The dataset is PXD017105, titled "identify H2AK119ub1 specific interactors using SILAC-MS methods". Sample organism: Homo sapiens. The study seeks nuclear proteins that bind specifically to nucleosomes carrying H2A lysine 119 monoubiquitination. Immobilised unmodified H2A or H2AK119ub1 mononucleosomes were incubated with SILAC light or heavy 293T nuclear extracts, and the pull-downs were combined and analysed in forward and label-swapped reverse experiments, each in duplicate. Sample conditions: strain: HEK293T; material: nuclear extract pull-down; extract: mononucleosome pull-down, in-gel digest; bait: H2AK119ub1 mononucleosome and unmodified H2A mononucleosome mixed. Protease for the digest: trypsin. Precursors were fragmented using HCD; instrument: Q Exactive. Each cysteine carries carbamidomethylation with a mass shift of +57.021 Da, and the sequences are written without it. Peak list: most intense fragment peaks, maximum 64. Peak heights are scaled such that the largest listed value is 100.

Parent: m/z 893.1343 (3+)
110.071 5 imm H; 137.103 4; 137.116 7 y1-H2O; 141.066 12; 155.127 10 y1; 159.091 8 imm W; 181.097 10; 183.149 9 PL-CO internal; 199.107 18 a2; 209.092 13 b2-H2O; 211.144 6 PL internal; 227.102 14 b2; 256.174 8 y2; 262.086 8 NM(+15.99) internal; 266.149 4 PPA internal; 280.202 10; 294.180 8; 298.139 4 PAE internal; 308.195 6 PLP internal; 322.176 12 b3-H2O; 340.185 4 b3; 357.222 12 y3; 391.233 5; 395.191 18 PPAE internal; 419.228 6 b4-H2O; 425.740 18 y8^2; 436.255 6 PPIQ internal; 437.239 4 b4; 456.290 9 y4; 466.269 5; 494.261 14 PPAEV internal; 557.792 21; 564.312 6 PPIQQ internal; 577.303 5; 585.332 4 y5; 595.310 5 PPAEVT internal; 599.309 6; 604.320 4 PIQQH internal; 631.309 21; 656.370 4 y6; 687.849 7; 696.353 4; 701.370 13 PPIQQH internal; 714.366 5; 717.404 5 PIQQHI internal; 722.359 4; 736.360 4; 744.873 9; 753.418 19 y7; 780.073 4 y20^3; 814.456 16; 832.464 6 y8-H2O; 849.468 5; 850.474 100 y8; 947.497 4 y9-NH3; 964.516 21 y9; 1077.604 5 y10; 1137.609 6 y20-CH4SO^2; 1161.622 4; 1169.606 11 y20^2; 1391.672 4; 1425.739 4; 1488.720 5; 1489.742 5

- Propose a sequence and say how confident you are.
  EPLPPIQQHIWNM(+15.99)LNPPAEVTTK(+8.01)
Match probability: 85%
Alternative assignments: EPLPPIQQHIW(+15.99)NMLNPPAEVTTK(+8.01) (confidence 10%)